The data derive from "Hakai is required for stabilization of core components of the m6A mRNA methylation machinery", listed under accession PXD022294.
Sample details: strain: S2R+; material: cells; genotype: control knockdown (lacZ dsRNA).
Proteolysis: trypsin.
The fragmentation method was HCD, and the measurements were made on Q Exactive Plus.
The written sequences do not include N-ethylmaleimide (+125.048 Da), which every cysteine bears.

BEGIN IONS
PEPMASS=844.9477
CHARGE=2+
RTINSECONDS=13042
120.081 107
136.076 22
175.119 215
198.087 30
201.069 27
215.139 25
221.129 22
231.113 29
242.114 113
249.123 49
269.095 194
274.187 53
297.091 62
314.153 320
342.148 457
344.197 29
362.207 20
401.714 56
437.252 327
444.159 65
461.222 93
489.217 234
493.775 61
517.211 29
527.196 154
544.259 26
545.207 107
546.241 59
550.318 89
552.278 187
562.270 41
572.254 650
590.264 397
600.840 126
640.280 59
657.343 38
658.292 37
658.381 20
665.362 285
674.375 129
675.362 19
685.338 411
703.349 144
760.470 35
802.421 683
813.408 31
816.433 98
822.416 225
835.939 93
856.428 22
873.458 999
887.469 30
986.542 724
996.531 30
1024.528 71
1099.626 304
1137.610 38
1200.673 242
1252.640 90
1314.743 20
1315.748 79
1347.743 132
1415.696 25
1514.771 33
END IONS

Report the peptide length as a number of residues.
A total of 13 residues.

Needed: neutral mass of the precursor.
1687.881 Da, where the mass equals 2 times (m/z − 1.00728).

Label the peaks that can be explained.
120.081 = imm(F), 136.076 = imm(Y), 175.119 = y1+, 201.069 = a1+, 215.139 = int(TL), 221.129 = int(FT-CO), 231.113 = int(FT-H2O), 249.123 = int(FT), 274.187 = y2+, 314.153 = a2+, 342.148 = b2+, 344.197 = int(IFT-H2O), 362.207 = int(IFT), 401.714 = y6++, 437.252 = y3+, 461.222 = a3+, 489.217 = b3+, 493.775 = y8++, 550.318 = y9++, 552.278 = y4+, 562.270 = a4+, 572.254 = b4-H2O+, 590.264 = b4+, 600.840 = y10++, 665.362 = y5+, 674.375 = y11++, 685.338 = b5-H2O+, 703.349 = b5+, 802.421 = y6+, 816.433 = b6+, 835.939 = p-H2O++, 856.428 = y7-NH3+, 873.458 = y7+, 887.469 = b7+, 986.542 = y8+, 996.531 = a8+, 1024.528 = b8+, 1099.626 = y9+, 1137.610 = b9+, 1200.673 = y10+, 1252.640 = b10+, 1347.743 = y11+, 1415.696 = b11+, 1514.771 = b12+

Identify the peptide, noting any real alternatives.
CIFTLLAHLDYVR
Chance of being right: 99%

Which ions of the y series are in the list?
y1, y2, y3, y4, y5, y6, y7, y8, y9, y10 and y11.

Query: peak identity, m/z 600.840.
mz=600.840; ion=y10++; description=the last 10 residues (TLLAHLDYVR), charge 2+

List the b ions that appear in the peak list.
b2, b3, b4, b5, b6, b7, b8, b9, b10, b11 and b12.

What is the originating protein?
Coatomer subunit alpha (alphaCOP, O77285), residues 85 to 97.